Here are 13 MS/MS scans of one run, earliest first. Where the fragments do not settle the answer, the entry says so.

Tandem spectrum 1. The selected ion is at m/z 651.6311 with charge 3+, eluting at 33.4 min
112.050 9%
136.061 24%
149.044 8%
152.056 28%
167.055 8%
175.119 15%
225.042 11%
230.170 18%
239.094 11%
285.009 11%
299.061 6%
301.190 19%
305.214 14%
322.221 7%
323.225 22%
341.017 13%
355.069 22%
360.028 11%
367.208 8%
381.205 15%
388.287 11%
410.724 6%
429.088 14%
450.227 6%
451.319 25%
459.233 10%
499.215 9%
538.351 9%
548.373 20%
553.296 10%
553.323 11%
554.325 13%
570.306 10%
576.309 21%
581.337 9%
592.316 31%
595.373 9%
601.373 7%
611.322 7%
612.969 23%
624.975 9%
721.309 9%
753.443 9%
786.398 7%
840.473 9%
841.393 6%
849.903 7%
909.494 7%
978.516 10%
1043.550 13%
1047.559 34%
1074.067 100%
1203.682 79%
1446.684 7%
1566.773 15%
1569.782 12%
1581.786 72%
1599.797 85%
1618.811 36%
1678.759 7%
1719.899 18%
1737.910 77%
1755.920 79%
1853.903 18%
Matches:
- [+304.2071]-RAS[+79.9663]C[+57.0215]SS[+79.9663]STGGSK[+304.2071], probability 50%
- [+304.2071]-RAS[+79.9663]C[+57.0215]S[+79.9663]SSTGGSK[+304.2071], probability 30%
- [+304.2071]-RAS[+79.9663]C[+57.0215]SSS[+79.9663]TGGSK[+304.2071], probability 5%
Too few site-determining ions to place the modification firmly.
Protein match: Glycogen [starch] synthase, muscle (Gys1, Q9Z1E4)
Marked peaks, assuming the first:
  451.319 y1
  301.190 b3-H3PO4^2
  381.205 b4-H3PO4^2
  305.214 cleaved tag
  595.373 y3
  840.473 y6
  753.443 y5
  538.351 y2
  601.373 b3-H3PO4
  909.494 y7-H3PO4

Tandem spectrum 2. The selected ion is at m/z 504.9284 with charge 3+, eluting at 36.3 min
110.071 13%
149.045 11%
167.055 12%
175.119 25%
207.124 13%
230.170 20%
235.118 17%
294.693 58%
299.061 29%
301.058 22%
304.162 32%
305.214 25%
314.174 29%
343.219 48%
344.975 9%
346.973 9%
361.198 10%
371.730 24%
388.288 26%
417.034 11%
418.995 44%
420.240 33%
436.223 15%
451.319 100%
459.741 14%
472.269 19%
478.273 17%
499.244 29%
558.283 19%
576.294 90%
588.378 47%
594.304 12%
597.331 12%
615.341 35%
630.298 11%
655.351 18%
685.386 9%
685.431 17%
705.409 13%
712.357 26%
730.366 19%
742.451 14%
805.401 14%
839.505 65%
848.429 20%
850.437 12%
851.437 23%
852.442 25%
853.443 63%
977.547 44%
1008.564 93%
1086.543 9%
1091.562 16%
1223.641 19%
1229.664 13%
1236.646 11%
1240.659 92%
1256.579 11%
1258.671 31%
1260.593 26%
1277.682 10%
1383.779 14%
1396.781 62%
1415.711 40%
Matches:
- [+304.2071]-DSS[+79.9663]PGPHK[+304.2071], probability 75%
- [+304.2071]-DS[+79.9663]SPGPHK[+304.2071], probability 25%
Too few site-determining ions to place the modification firmly.
Protein match: Zinc finger FYVE domain-containing protein 26 (Zfyve26, Q5DU37)
Marked peaks, assuming the first:
  451.319 y1
  576.294 b3-H3PO4
  839.505 y5
  294.693 y2^2
  343.219 y3^2
  588.378 y2
  420.240 b1
  305.214 cleaved tag
  371.730 y4^2
  730.366 b5-H3PO4
  472.269 precursor-H3PO4^3
  685.431 y3
  742.451 y4
  110.071 immonium H

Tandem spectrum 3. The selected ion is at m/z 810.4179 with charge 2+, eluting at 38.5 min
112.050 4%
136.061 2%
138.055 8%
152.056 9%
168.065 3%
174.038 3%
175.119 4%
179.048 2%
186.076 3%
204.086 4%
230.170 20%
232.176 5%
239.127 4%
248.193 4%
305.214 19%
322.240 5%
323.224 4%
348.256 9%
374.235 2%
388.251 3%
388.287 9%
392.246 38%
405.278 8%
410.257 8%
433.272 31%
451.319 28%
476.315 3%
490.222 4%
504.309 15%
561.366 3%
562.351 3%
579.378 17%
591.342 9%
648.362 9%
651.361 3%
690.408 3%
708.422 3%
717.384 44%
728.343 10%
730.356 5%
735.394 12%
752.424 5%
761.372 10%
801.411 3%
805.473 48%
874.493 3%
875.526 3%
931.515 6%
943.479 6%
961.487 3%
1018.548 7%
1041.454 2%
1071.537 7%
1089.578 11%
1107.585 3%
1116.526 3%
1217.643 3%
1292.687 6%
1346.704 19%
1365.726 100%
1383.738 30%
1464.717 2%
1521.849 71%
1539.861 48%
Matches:
- [+304.2071]-QASGS[+79.9663]PEQK[+304.2071], probability 99%
Elemental formula: C53[13C]14H113N14[15N]4O25P; Calculated monoisotopic mass: 1618.8213 Da; Error: -0.0 ppm; Protein match: Leucine-rich repeat flightless-interacting protein 1 (Lrrfip1, Q3UZ39)
Marked peaks:
  805.473 y4
  717.384 b5-H3PO4
  433.272 b1
  451.319 y1
  305.214 cleaved tag
  579.378 y2
  504.309 b2
  1089.578 y8-H3PO4
  591.342 b3
  648.362 b4
  405.278 a1
  1071.537 b8-H3PO4
  1018.548 y7-H3PO4
  931.515 y6-H3PO4
  943.479 b7-H3PO4
  690.408 y3-H2O
  874.493 y5-H3PO4
  801.411 precursor-H2O^2
  476.315 a2
  708.422 y3
  562.351 y2-NH3
  1116.526 y7
  561.366 y2-H2O
  1041.454 b7

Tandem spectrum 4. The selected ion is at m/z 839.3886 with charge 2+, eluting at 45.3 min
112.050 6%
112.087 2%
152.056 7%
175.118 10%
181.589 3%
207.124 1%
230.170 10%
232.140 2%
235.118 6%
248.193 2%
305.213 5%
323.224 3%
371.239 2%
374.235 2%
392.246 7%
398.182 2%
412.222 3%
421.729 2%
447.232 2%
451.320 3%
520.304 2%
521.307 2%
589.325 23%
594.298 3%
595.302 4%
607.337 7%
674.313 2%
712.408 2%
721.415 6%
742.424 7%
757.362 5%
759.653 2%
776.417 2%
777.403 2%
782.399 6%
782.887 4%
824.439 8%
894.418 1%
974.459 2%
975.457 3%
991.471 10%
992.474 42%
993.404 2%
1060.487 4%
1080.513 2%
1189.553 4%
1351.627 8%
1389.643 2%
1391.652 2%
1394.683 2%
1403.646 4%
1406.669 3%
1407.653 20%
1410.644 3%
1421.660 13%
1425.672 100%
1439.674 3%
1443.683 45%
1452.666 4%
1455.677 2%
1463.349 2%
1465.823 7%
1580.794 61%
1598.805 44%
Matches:
- [+304.2071]-SQS[+79.9663]PHYFQSGR, probability 90%
Elemental formula: C64[13C]7H106N19[15N]2O24P; Calculated monoisotopic mass: 1676.7633 Da; Error: -0.4 ppm; Protein match: G patch domain-containing protein 8 (Gpatch8, A2A6A1)
Marked peaks:
  589.325 b3-H3PO4
  991.471 y8
  175.118 y1
  392.246 b1
  757.362 y6
  305.213 cleaved tag
  1060.487 y9-H3PO4
  594.298 y5
  412.222 b5-H3PO4^2
  520.304 b2
  447.232 y4
  112.087 immonium R-NH3
  232.140 y2
  894.418 y7

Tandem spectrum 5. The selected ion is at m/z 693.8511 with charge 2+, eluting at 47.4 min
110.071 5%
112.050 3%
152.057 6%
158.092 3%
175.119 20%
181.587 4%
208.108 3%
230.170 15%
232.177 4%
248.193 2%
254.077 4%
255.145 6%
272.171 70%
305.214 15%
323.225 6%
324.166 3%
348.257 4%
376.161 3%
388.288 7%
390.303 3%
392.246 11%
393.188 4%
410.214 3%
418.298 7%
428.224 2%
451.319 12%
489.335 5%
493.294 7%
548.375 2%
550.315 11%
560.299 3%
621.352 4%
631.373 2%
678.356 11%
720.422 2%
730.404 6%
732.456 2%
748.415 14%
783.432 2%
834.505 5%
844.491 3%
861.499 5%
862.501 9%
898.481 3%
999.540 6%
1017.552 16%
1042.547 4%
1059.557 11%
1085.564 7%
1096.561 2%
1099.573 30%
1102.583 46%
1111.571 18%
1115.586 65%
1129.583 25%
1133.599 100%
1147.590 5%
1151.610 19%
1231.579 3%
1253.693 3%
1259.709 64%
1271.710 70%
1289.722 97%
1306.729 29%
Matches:
- [+304.2071]-STGPTLSS[+79.9663]PR, probability 90%
- [+304.2071]-STGPTLS[+79.9663]SPR, probability 5%
Too few site-determining ions to place the modification firmly.
Elemental formula: C49[13C]7H97N14[15N]2O22P; Calculated monoisotopic mass: 1385.6877 Da; Error: -0.0 ppm; Protein match: E3 ubiquitin-protein ligase UHRF1 (Uhrf1, Q8VDF2)
Marked peaks, assuming the first:
  272.171 y2
  175.119 y1
  1017.552 b8-H3PO4
  305.214 cleaved tag
  748.415 b5
  392.246 b1
  550.315 b3
  493.294 b2
  730.404 b5-H2O
  255.145 y2-NH3
  861.499 b6
  158.092 y1-NH3
  720.422 a5
  428.224 y4-H3PO4

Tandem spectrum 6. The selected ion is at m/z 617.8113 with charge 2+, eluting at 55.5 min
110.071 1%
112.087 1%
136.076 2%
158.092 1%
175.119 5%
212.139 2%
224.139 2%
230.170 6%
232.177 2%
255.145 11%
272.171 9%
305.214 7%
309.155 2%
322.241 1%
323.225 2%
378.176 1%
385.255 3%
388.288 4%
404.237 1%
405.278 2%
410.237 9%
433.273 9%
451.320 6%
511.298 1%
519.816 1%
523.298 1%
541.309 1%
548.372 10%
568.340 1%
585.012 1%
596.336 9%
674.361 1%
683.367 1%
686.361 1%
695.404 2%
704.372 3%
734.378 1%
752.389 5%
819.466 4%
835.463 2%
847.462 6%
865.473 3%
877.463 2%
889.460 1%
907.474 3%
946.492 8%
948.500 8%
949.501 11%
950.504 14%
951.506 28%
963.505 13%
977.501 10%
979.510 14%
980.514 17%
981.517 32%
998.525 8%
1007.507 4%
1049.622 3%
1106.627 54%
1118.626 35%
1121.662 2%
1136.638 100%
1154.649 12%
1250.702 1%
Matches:
- [+304.2071]-QYSS[+79.9663]LPR, probability 85%
Elemental formula: C45[13C]7H85N12[15N]2O18P; Calculated monoisotopic mass: 1233.6079 Da; Error: +0.1 ppm; Protein match: Partitioning defective 3 homolog (Pard3, Q99NH2)
Marked peaks:
  255.145 y2-NH3
  433.273 b1
  596.336 b2
  272.171 y2
  305.214 cleaved tag
  175.119 y1
  752.389 b4-H3PO4
  865.473 b5-H3PO4
  385.255 y3
  704.372 y6-H3PO4
  136.076 immonium Y
  405.278 a1
  683.367 b3
  541.309 y5-H3PO4
  568.340 a2
  158.092 y1-NH3
  112.087 immonium R-NH3

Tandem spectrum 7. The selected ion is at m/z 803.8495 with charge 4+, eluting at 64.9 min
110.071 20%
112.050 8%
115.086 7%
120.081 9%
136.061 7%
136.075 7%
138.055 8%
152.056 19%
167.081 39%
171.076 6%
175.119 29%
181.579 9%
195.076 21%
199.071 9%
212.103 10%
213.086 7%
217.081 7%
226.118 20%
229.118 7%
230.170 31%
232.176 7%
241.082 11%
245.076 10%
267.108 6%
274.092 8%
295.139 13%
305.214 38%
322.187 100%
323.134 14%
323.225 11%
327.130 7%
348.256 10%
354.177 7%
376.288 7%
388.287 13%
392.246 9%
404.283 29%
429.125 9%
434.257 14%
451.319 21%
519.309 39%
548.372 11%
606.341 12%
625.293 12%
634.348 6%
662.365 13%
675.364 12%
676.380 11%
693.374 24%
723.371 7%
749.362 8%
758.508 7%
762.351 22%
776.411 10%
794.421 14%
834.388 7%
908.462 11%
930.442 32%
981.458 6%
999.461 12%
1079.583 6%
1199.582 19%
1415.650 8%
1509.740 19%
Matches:
- [+304.2071]-VDSSTNSS[+79.9663]PSPQQSESLS[+79.9663]PAHTSDFR, probability 50%
- [+304.2071]-VDSSTNSSPS[+79.9663]PQQSESLS[+79.9663]PAHTSDFR, probability 35%
- [+304.2071]-VDSSTNS[+79.9663]SPSPQQSESLS[+79.9663]PAHTSDFR, probability 10%
Too few site-determining ions to place the modification firmly.
Protein match: B-cell CLL/lymphoma 7 protein family member B (Bcl7b, Q921K9)
Marked peaks, assuming the first:
  322.187 y2
  519.309 b2
  305.214 cleaved tag
  930.442 y8
  404.283 b1
  175.119 y1
  693.374 b4
  762.351 y6
  226.118 internal-PQ
  110.071 immonium H
  1199.582 y11-H3PO4
  794.421 b5
  675.364 b4-H2O
  606.341 b3
  999.461 y9-H3PO4
  625.293 y5
  908.462 b6
  776.411 b5-H2O
  120.081 immonium F
  199.071 internal-SE-H2O
  1415.650 y13-H3PO4
  376.288 a1
  217.081 internal-SE
  354.177 internal-PQQ

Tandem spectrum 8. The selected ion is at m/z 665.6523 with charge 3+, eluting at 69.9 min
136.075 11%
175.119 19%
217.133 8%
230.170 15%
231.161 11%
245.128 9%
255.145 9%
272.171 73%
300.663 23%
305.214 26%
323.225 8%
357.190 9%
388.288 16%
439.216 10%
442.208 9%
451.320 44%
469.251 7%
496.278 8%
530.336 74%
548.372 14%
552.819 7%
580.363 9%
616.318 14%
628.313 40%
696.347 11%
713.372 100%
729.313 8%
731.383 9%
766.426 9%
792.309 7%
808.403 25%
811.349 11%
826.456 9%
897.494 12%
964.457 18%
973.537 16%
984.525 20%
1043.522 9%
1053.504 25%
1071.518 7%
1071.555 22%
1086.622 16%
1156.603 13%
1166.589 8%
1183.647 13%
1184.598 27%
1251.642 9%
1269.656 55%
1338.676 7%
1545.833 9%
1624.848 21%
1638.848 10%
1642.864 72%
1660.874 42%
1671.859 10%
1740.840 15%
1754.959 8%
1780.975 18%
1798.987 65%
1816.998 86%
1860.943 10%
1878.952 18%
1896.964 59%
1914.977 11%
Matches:
- [+304.2071]-RS[+79.9663]PTSSAIPFQS[+79.9663]PR, probability 99%
Elemental formula: C74[13C]7H134N22[15N]2O30P2; Calculated monoisotopic mass: 1993.9348 Da; Error: +0.1 ppm; Protein match: Microtubule-associated tumor suppressor 1 homolog (Mtus1, Q5HZI1)
Marked peaks:
  713.372 y6-H3PO4
  530.336 b2-H3PO4
  272.171 y2
  1269.656 y12-H3PO4
  628.313 b2
  1184.598 b8
  305.214 cleaved tag
  1053.504 b7-H2O
  808.403 b4-H2O
  1071.555 y10-H3PO4
  984.525 y9-H3PO4
  175.119 y1
  973.537 b7-H3PO4
  1086.622 b8-H3PO4
  616.318 y5-H3PO4
  1156.603 a8
  897.494 y8-H3PO4
  231.161 b1^2
  811.349 y6
  357.190 y6-H3PO4^2
  1043.522 a7
  826.456 y7-H3PO4
  245.128 internal-PF
  255.145 y2-NH3
  217.133 internal-PF-CO
  1166.589 b8-H2O
  469.251 y4-H3PO4
  1071.518 b7

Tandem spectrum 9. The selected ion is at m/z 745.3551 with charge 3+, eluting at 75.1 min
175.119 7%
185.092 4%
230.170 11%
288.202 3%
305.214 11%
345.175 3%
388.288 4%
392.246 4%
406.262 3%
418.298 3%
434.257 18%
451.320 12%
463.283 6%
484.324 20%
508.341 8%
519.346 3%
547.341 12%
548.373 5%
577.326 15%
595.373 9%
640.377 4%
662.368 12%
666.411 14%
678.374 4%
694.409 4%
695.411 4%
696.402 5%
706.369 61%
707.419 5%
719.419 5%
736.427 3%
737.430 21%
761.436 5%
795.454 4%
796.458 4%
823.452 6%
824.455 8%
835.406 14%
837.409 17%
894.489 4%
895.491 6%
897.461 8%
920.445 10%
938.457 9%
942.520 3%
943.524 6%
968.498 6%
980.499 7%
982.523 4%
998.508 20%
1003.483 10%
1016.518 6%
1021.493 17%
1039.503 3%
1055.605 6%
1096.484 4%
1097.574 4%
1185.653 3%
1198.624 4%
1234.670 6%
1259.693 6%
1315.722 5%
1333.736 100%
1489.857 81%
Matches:
- [+304.2071]-SANEMTTVTC[+57.0215]PSS[+79.9663]PVLR, probability 90%
- [+304.2071]-SANEMTTVTC[+57.0215]PS[+79.9663]SPVLR, probability 10%
Too few site-determining ions to place the modification firmly.
Elemental formula: C83[13C]7H154N23[15N]2O34PS2; Calculated monoisotopic mass: 2233.0445 Da; Error: -0.4 ppm; Protein match: Microcephalin (Mcph1, Q7TT79)
Marked peaks, assuming the first:
  706.369 b4
  737.430 y7-H3PO4
  998.508 y9-H3PO4
  484.324 y4
  1021.493 b7-H2O
  837.409 b5
  577.326 b3
  835.406 y7
  305.214 cleaved tag
  920.445 b6-H2O
  938.457 b6
  897.461 y8-H3PO4
  175.119 y1
  463.283 b2
  1096.484 y9
  392.246 b1
  678.374 a4
  1097.574 y10-H3PO4
  1198.624 y11-H3PO4
  640.377 y6-H3PO4
  1039.503 b7
  288.202 y2

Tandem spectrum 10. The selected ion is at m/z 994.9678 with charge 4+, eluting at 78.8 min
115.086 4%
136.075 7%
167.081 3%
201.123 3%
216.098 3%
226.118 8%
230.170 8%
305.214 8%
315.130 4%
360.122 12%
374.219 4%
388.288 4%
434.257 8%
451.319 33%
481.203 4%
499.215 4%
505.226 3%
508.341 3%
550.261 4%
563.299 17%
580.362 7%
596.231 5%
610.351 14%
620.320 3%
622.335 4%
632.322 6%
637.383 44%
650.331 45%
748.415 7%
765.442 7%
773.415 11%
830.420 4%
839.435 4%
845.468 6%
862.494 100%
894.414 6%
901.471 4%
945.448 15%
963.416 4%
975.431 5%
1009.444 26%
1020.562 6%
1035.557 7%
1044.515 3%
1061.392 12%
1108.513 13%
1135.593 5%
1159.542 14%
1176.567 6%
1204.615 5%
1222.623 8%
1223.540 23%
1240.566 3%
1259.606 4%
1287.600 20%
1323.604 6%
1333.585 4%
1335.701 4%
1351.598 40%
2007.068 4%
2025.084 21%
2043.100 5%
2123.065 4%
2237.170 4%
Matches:
- [+304.2071]-EESPM[+15.9949]DVDQPS[+79.9663]PSAQDTQSIVISDGTPQGEK[+304.2071], probability 60%
- [+304.2071]-EESPM[+15.9949]DVDQPSPSAQDTQS[+79.9663]IVISDGTPQGEK[+304.2071], probability 15%
- [+304.2071]-EESPM[+15.9949]DVDQPSPS[+79.9663]AQDTQSIVISDGTPQGEK[+304.2071], probability 15%
- [+304.2071]-EESPM[+15.9949]DVDQPSPSAQDT[+79.9663]QSIVISDGTPQGEK[+304.2071], probability 10%
Too few site-determining ions to place the modification firmly.
Protein match: E3 ubiquitin-protein ligase HUWE1 (Huwe1, Q7TMY8)
Marked peaks, assuming the first:
  862.494 y5
  650.331 b3
  637.383 y3
  1351.598 b9
  451.319 y1
  1009.444 b6
  1223.540 b8
  1287.600 b9-CH4SO
  563.299 b2
  945.448 b6-CH4SO
  1159.542 b8-CH4SO
  1108.513 b7
  360.122 internal-PM[+15.9949]D
  434.257 b1
  226.118 internal-QP
  1222.623 y9
  305.214 cleaved tag
  580.362 y2
  765.442 y4
  748.415 y4-NH3
  1020.562 y7
  894.414 b5
  845.468 y5-NH3
  632.322 b3-H2O
  1323.604 a9
  1135.593 y8
  1204.615 y9-H2O
  374.219 y4-H2O^2
  1335.701 y10
  622.335 a3
  499.215 internal-PSAQD
  830.420 b5-CH4SO
  1333.585 b9-H2O
  315.130 internal-AQD
  1044.515 b7-CH4SO
  201.123 internal-SI
  216.098 internal-QS

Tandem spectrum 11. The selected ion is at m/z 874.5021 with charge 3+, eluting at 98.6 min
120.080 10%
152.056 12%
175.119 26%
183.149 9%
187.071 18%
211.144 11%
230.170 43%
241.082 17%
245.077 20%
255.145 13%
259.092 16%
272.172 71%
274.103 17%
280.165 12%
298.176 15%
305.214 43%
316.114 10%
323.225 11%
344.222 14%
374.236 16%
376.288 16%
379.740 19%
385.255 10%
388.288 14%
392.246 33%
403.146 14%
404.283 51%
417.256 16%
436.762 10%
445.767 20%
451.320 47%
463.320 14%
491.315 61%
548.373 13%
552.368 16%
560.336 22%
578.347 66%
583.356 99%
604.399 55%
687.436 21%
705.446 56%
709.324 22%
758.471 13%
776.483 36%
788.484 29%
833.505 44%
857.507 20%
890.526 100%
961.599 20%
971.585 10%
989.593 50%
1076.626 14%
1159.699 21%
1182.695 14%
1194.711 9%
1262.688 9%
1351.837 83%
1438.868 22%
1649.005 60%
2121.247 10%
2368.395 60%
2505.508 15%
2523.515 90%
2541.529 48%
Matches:
- [+304.2071]-VSSPLSPLSPGIK[+304.2071]S[+79.9663]PTIPR, probability 95%
Elemental formula: C103[13C]14H200N25[15N]4O35P; Calculated monoisotopic mass: 2620.4850 Da; Error: -0.2 ppm; Protein match: CTTNBP2 N-terminal-like protein (Cttnbp2nl, Q99LJ0)
Marked peaks:
  583.356 y5
  1351.837 y10-H3PO4
  272.172 y2
  578.347 b3
  491.315 b2
  1649.005 y13-H3PO4
  404.283 b1
  305.214 cleaved tag
  776.483 y12-H3PO4^2
  788.484 b5
  175.119 y1
  560.336 b3-H2O
  1438.868 y11-H3PO4
  857.507 b6-H2O
  376.288 a1
  298.176 internal-SPL
  463.320 a2
  255.145 y2-NH3
  280.165 internal-SPL-H2O
  385.255 y3

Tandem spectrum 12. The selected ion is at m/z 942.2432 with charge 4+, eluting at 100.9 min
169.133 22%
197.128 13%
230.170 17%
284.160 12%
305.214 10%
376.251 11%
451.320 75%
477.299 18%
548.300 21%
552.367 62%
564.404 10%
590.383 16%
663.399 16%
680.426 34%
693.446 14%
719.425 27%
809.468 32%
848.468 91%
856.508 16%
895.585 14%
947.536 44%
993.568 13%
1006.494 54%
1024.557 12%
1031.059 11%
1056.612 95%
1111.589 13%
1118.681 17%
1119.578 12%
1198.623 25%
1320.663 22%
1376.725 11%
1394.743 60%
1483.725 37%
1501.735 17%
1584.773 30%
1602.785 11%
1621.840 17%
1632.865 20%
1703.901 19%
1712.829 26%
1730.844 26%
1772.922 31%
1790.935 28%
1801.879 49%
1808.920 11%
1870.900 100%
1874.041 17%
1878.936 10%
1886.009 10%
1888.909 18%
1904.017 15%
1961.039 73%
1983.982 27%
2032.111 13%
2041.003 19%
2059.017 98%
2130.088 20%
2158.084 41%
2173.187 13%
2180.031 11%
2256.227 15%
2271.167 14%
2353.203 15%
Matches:
- [+304.2071]-GADILRGS[+79.9663]PSYTQASLGVLTPVSSSQEQTK[+304.2071], probability 95%
Elemental formula: C147[13C]14H268N39[15N]4O57P; Calculated monoisotopic mass: 3764.9483 Da; Error: -1.2 ppm; Protein match: Zinc finger transcription factor Trps1 (Trps1, V9GX74)
Marked peaks:
  1870.900 b15-H2O
  2059.017 b17
  1056.612 b8-H3PO4
  451.320 y1
  1961.039 b17-H3PO4
  552.367 y2
  1394.743 y10
  1801.879 b14
  2158.084 b18
  1483.725 b11-H2O
  680.426 y3
  809.468 y4
  1584.773 b12-H2O
  1790.935 b15-H3PO4
  1983.982 b16-H2O
  1730.844 b13
  1712.829 b13-H2O
  1198.623 y8
  169.133 internal-PV-CO
  1320.663 b10-H2O
  548.300 b3
  2130.088 a18
  1632.865 b13-H3PO4
  1703.901 b14-H3PO4
  2041.003 b17-H2O
  1888.909 b15
  1501.735 b11
  663.399 y3-NH3
  1904.017 b16-H3PO4
  2271.167 b19
  197.128 internal-PV
  2173.187 b19-H3PO4
  1111.589 y7
  284.160 internal-PVS
  1024.557 y6
  1602.785 b12
  1376.725 y10-H2O
  305.214 cleaved tag

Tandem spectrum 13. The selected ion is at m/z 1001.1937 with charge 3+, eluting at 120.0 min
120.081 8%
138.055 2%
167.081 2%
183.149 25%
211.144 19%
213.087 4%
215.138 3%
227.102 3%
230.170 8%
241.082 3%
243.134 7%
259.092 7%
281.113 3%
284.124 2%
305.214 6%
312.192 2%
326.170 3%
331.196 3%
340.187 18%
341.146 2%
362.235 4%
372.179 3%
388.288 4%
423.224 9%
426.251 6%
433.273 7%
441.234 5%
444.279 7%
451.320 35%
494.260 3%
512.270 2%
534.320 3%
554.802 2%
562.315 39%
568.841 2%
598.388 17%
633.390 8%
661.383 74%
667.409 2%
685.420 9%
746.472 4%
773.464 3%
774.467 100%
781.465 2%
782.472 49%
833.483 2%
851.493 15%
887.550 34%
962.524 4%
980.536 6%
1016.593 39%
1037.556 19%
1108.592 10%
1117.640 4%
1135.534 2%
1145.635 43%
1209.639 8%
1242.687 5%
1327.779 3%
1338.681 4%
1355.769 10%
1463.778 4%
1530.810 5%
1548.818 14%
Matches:
- [+304.2071]-GAEVLLEEPLPLETAGES[+79.9663]PSFK[+304.2071], probability 99%
Elemental formula: C120[13C]14H216N25[15N]4O45P; Calculated monoisotopic mass: 3000.5594 Da; Error: -0.0 ppm; Protein match: Zinc finger protein 263 (Znf263, Q8CF60)
Marked peaks:
  774.467 b5
  661.383 b4
  782.472 y4
  1145.635 b8
  562.315 b3
  1016.593 b7
  451.320 y1
  887.550 b6
  183.149 internal-PL-CO
  211.144 internal-PL
  1037.556 y7-H3PO4
  340.187 internal-EPL
  598.388 y2
  851.493 y5-H3PO4
  1548.818 y12-H3PO4
  1108.592 y8-H3PO4
  1355.769 b10
  685.420 y3
  1209.639 y9-H3PO4
  633.390 a4
  120.081 immonium F
  243.134 internal-LE
  433.273 b2
  259.092 internal-EE
  980.536 y6-H3PO4
  426.251 y5-H3PO4^2
  305.214 cleaved tag
  1242.687 b9
  441.234 internal-PLET
  1338.681 y10-H3PO4
  746.472 a5
  362.235 b1
  1117.640 a8
  241.082 internal-EE-H2O
  1327.779 a10
  534.320 a3
  372.179 internal-LEE
  227.102 internal-EP
  215.138 internal-LE-CO
  1135.534 y7
  667.409 y3-H2O
  554.802 y8-H3PO4^2
  512.270 internal-PLETA

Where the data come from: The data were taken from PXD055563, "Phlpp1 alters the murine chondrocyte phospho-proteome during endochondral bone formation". Source organism: Mus musculus. Sample details: material: chondrocytes; extract: phosphopeptide enriched (Fe-NTA); fraction: 04. The enzyme used for digestion was trypsin. Source instrument: Orbitrap Fusion Lumos.